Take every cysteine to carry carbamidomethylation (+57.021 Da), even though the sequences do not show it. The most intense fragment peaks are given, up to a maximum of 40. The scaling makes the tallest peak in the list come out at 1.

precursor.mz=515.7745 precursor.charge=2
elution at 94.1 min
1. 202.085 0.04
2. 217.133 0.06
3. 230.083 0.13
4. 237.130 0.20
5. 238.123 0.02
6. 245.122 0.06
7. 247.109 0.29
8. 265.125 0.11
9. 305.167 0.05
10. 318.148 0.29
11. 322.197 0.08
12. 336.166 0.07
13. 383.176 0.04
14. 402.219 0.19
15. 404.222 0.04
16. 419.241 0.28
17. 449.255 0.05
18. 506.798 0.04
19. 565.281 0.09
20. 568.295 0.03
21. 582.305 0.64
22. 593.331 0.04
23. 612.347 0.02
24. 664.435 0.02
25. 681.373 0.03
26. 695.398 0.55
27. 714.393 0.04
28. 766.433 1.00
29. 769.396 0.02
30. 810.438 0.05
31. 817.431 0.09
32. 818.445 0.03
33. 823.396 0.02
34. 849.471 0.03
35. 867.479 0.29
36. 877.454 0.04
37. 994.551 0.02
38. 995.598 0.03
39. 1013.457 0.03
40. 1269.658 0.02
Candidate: YTALYPFR, probability 0.99
Mods: none
Monoisotopic mass: 1029.5284 Da
Precursor error: +5.9 ppm
Matched intensity: 78%
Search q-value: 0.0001
Precursor neutral mass: 1029.534 Da
Ion assignments:
  237.130 a_2
  247.109 b_2-H2O
  265.125 b_2
  305.167 y_2-NH3
  318.148 b_3-H2O
  402.219 y_3-NH3
  419.241 y_3
  565.281 y_4-NH3
  582.305 y_4
  695.398 y_5
  766.433 y_6
  849.471 y_7-H2O
  867.479 y_7

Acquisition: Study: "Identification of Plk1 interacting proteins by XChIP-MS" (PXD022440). Sample species: Xenopus laevis. Conditions of this sample: material: chromatin immunoprecipitate from sperm nuclei replicated in egg extract; extract: formaldehyde cross-linked chromatin immunoprecipitation, in-gel tryptic digest. Proteins were proteolysed with trypsin. Acquired on TripleTOF 4600.